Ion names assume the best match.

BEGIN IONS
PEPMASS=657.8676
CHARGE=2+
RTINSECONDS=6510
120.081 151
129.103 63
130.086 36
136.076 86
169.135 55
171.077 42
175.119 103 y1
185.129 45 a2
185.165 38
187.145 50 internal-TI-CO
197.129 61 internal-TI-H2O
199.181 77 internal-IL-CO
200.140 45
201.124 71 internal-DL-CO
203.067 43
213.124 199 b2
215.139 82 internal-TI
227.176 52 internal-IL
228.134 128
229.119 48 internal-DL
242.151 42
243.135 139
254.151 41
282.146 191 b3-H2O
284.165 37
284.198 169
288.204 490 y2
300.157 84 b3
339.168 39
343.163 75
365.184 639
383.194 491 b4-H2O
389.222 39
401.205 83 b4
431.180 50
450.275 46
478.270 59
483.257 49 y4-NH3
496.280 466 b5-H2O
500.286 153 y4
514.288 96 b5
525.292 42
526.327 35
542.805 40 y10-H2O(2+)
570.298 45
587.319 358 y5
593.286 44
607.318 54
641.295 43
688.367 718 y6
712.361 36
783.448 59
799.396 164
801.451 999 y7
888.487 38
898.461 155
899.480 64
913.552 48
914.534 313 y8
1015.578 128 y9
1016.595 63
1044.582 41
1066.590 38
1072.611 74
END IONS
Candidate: [+27.9949]-IASTILTSPDLR (90%)
Calculated mass: 1313.7191 Da
Mass error: +1.2 ppm
Share of listed intensity explained: 64%
Backbone bonds with an ion: 9 of 11
Measured neutral mass: 1313.721 Da
Residues the ladder does not order: I1-A2, P9-D10

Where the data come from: The sample material stems from Sus scrofa. Recorded for this sample: material: vocal fold; treatment: decellularized. Enzyme used for proteolysis: trypsin. The data come from Orbitrap Fusion.